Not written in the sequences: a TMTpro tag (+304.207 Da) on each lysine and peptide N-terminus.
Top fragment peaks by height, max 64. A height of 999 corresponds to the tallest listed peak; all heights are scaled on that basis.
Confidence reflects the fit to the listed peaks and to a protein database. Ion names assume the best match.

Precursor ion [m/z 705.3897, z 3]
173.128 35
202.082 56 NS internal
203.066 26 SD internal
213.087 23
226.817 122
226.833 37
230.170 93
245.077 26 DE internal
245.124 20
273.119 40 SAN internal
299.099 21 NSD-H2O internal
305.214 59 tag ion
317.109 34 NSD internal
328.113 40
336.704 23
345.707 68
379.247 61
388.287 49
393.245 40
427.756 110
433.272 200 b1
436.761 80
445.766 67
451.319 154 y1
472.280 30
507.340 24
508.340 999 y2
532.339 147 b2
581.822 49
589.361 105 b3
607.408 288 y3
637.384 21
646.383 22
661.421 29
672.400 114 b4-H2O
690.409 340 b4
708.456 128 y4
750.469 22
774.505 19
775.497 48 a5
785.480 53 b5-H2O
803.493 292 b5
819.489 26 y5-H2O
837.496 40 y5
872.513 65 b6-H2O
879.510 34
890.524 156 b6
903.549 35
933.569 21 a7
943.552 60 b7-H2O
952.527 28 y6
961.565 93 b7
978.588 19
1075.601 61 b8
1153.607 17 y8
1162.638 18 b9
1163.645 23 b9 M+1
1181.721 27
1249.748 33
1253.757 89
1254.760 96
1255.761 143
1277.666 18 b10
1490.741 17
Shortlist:
- QVGTISANSDETVGK (0.99)
Calculated mass: 2113.1512 Da
Intensity explained: 70%
Backbone bonds with an ion: 14 of 14
Specificity: one end was not made by the enzyme

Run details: Digestion of the proteins employed trypsin. The measurements were made on Orbitrap Fusion Lumos.